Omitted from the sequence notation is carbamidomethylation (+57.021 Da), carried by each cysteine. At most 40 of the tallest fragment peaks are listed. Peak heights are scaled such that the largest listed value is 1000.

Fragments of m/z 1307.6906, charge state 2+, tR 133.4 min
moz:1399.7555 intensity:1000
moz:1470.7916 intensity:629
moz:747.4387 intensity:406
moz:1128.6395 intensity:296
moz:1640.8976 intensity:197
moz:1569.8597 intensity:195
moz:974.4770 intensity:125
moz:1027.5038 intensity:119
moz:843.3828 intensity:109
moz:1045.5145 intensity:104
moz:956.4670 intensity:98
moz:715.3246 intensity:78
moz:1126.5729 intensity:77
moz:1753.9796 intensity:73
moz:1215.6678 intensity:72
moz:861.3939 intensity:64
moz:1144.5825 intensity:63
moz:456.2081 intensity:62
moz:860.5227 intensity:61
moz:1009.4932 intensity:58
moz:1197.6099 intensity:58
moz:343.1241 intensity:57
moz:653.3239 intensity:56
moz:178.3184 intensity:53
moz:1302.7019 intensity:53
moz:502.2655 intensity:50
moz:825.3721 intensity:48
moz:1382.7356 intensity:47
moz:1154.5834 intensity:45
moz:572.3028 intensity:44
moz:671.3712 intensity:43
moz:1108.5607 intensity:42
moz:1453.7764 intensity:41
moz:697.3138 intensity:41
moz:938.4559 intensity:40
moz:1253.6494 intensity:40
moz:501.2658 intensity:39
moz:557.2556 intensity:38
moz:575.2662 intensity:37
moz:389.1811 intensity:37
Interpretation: DGSTITGTQLAVAPSSPGNLPYQLVK (highly likely)
Modified residues: none | Molecular formula: C115H188N30O39 | Explained intensity: 89% | Bonds covered: 11 of 25 | Neutral mass: 2613.367 Da | Residues whose order the peaks leave open: D1-T6, G7-Q9, P17-N19, P21-K26
Labelled peaks:
b4-H2O 343.1241
internal-PYQ 389.1811
b5-H2O 456.2081
internal-LPYQ 502.2655
b6-H2O 557.2556
b6 575.2662
b8-H2O 715.3246
y6 747.4387
b9-H2O 843.3828
y7 860.5227
b9 861.3939
b10-H2O 956.4670
b10 974.4770
b11-H2O 1027.5038
b11 1045.5145
b12-H2O 1126.5729
y10 1128.6395
b12 1144.5825
b13-H2O 1197.6099
y11 1215.6678
y12 1302.7019
y13-NH3 1382.7356
y13 1399.7555
y14-NH3 1453.7764
y14 1470.7916
y15 1569.8597
y16 1640.8976
y17 1753.9796

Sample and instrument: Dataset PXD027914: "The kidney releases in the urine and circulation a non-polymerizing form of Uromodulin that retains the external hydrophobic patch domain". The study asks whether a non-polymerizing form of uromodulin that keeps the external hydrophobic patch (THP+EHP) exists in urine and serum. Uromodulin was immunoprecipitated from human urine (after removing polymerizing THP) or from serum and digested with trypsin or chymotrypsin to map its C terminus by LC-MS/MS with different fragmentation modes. Immunoprecipitation with anti-THP+EHP antibody; urea denaturation, TCEP reduction, chloroacetamide alkylation, PNGase F deglycosylation, trypsin/LysC or chymotrypsin digestion, C18 cleanup; Orbitrap Fusion Lumos (CID or EThcD) or Exploris 480 with FAIMS. Sample details: organism: Homo sapiens; method: Orbitrap Fusion Lumos, trypsin digest, EThcD. The digestion used trypsin. Frag. method: HCD.